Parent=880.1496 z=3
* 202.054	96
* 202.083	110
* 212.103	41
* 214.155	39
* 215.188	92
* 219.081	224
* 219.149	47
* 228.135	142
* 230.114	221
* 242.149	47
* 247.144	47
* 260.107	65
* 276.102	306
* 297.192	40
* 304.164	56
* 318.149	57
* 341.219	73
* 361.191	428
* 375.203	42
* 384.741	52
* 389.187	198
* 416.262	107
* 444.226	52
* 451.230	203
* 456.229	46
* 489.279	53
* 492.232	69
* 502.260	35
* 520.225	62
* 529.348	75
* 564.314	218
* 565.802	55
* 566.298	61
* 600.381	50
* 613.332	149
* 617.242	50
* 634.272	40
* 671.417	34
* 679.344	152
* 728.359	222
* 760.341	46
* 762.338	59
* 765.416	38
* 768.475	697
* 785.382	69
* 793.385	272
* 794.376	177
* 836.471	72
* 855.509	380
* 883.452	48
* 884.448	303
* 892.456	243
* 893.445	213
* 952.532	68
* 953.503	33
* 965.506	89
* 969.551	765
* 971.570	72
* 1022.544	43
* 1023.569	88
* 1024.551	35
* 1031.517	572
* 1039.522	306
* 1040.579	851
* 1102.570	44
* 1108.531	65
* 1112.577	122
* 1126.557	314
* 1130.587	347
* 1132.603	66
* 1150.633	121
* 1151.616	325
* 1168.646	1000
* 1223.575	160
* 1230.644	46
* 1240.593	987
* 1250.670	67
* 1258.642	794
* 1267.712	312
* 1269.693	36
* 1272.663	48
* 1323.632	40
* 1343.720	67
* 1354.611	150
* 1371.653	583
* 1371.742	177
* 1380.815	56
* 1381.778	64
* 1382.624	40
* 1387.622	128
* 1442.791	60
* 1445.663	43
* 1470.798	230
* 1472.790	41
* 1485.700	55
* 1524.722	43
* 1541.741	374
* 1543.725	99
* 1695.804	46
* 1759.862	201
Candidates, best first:
1. LRDIDN(+0.98)GVFVQLVQANSPAALAGLR 0.99
Calculated mass: 2637.4238 Da; Mass error: +1.2 ppm; Matched intensity: 51%; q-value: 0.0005; Neutral mass: 2637.427 Da
Ion assignments:
- 1168.646: y12
- 1040.579: y11
- 1258.642: b11
- 969.551: y10
- 768.475: y8
- 1031.517: b9
- 855.509: y9
- 1130.587: b10
- 1151.616: y12-NH3
- 1267.712: y13
- 884.448: b8
- 1470.798: b13
- 728.359: b6
- 1371.742: b12
- 613.332: b5
- 228.135: internal VQ
- 1112.577: b10-H2O
- 1150.633: y12-H2O
- 202.083: internal NS
- 416.262: y4
- 1023.569: y11-NH3
- 529.348: y5
- 341.219: internal VQL
- 785.382: b7
- 952.532: y10-NH3
- 304.164: internal GVF
- 565.802: b10^2
- 384.741: y8^2
- 600.381: y6
- 247.144: internal VF
- 242.149: internal QL
- 219.149: internal VF-CO
- 1230.644: a11
- 375.203: internal FVQ
- 214.155: internal QL-CO
- 671.417: y7

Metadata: Organism: Danio rerio. Conditions of this sample: material: regenerating mandible tissue. Protein cleavage by trypsin. Recorded on Q Exactive HF. Processing: isotope clusters collapsed and converted to charge 1; other peaks left as measured.